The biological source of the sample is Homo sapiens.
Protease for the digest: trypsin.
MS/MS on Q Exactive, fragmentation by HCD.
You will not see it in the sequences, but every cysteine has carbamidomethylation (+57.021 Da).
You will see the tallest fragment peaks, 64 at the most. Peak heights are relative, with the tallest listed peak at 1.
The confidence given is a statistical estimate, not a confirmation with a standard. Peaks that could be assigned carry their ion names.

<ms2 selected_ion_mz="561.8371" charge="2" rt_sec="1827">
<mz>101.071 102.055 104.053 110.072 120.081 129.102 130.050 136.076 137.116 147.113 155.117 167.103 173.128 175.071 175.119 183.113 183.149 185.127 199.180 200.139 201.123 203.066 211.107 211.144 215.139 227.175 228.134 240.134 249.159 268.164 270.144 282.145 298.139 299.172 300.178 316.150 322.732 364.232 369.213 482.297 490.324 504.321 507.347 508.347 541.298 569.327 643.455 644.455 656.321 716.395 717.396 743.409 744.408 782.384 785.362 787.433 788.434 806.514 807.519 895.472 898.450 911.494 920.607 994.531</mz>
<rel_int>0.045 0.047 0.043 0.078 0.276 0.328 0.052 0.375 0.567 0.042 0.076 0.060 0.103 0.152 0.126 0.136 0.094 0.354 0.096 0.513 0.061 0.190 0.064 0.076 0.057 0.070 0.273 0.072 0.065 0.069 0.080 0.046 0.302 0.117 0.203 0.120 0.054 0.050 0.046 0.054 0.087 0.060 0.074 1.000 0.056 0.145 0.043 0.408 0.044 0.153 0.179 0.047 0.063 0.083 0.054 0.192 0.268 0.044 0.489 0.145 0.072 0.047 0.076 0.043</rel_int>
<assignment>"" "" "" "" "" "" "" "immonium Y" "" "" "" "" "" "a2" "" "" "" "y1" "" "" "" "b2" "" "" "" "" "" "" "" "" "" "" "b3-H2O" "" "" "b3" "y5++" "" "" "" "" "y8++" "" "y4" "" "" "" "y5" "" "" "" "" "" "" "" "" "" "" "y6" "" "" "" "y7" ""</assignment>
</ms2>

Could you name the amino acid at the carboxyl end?
The residue is arginine (R).

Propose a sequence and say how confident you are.
DSLYK[Label:13C(6)15N(2)]PILR[Label:13C(6)15N(4)]
ID confidence: 99%
Other candidates: -

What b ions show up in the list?
b2 and b3.

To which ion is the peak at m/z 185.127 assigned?
m/z 185.127 represents y1, namely the last residue (R), charge 1+.

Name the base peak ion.
It is y4 at m/z 508.347: the last 4 residues (PILR), charge 1+.

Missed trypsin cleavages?
The peptide contains none.